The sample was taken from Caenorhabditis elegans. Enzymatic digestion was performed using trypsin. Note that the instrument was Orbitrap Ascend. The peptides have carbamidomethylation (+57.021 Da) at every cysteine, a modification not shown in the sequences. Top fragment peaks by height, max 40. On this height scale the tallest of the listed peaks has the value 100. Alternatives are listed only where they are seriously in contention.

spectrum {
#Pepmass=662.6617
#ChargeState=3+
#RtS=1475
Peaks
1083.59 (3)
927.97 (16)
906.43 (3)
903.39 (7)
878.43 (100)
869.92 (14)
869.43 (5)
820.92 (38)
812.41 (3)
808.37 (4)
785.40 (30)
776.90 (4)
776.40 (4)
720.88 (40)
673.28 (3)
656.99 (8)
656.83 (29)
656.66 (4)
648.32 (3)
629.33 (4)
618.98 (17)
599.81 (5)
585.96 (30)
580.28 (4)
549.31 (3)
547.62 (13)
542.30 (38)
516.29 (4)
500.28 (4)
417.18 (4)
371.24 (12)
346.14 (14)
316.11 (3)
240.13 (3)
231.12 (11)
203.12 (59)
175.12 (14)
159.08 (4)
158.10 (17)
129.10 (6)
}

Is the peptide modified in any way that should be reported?
Modifications to report: none.

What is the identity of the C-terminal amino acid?
The residue is arginine (R).

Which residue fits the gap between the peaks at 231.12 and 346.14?
Subtraction gives 115.02, which matches the residue mass of aspartate (D) (115.03).

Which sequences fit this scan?
1. MVDAEKNDANIREEPVR (high)

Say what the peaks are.
175.12 y1, 371.24 y3, 500.28 y4, 629.33 y5, 1083.59 y9, 542.30 y9²⁺, 599.81 y10²⁺, 656.83 y11²⁺, 720.88 y12²⁺, 785.40 y13²⁺, 820.92 y14²⁺, 547.62 y14³⁺, 878.43 y15²⁺, 585.96 y15³⁺, 927.97 y16²⁺, 618.98 y16³⁺, 231.12 b2, 346.14 b3, 417.18 b4, 903.39 b8, 808.37 b14²⁺, 906.43 b16²⁺, 648.32 y11-NH3²⁺, 776.40 y13-H2O²⁺, 776.90 y13-NH3²⁺, 812.41 y14-NH3²⁺, 869.43 y15-H2O²⁺, 869.92 y15-NH3²⁺, 203.12 a2, 656.66 p-H2O³⁺, 656.99 p-NH3³⁺, 316.11 int. DAE